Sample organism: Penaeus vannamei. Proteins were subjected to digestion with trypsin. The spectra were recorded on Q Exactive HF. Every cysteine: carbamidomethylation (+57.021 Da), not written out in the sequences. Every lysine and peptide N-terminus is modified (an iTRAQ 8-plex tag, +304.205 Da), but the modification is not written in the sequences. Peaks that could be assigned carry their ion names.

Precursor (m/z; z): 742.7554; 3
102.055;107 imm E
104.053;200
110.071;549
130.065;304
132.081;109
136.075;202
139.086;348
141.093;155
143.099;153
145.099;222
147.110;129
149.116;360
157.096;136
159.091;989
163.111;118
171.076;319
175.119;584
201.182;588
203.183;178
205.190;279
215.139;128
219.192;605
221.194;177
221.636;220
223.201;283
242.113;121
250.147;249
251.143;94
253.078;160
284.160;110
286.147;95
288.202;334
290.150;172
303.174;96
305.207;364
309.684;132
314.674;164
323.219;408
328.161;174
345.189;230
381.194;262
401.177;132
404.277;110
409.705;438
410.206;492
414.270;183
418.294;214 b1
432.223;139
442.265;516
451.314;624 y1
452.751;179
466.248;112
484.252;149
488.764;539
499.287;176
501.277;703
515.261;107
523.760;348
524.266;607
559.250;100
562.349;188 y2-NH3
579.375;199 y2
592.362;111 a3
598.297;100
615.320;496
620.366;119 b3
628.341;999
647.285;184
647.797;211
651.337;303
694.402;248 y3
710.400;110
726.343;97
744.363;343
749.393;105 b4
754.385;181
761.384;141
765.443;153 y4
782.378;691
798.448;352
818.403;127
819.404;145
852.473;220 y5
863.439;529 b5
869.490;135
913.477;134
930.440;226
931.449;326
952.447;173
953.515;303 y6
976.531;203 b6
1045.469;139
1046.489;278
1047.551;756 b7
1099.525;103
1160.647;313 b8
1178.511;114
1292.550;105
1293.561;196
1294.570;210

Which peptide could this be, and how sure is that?
1) LSDENLALITSADQK, almost certain, 99%

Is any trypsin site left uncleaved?
No site was missed.

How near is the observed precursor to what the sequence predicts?
The computed m/z is 742.7528; the error is therefore +3.6 ppm.

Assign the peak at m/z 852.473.
At m/z 852.473: y5, corresponding to the last 5 residues (SADQK), charge 1+.